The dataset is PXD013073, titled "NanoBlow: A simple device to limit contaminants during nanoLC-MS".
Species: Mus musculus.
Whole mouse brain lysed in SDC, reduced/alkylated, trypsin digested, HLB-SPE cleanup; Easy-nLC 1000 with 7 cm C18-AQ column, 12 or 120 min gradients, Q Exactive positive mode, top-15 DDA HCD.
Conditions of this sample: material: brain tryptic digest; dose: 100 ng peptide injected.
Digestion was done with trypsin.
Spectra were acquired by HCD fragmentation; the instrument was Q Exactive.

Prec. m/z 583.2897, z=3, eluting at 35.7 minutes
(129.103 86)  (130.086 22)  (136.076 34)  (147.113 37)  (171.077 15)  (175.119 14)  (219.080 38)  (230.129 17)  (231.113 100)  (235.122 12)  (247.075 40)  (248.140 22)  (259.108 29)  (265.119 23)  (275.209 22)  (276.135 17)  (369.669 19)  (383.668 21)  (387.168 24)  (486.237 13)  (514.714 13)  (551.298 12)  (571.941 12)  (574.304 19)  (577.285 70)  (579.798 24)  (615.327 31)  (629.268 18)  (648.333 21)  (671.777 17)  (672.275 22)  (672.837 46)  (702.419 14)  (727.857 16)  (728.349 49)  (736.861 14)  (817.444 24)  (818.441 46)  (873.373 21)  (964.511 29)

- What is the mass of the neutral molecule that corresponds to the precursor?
  Subtract 1.00728 from the m/z and multiply the result by 3: 1746.847 Da.

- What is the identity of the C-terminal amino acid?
  The residue is lysine (K).

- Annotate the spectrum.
  147.113 y1 +K | 275.209 y2 +K | 702.419 y6 | 817.444 y7 +D | 964.511 y8 +F | 579.798 y10++ +GH | 615.327 y11++ +A | 672.837 y12++ +D | 736.861 y13++ +Q | 276.135 b2 +QF | 129.103 y1-H2O | 130.086 y1-NH3 | 727.857 y13-H2O++ | 728.349 y13-NH3++ | 259.108 b2-NH3 | 387.168 b3-NH3 | 629.268 b6-H2O | 383.668 b7-H2O++ | 514.714 b9-H2O++ | 671.777 b12-H2O++ | 672.275 b12-NH3++ | 248.140 a2 | 577.285 precursor-H2O+++

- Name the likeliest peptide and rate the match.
  QFQDAGHFDAENIKK (very high)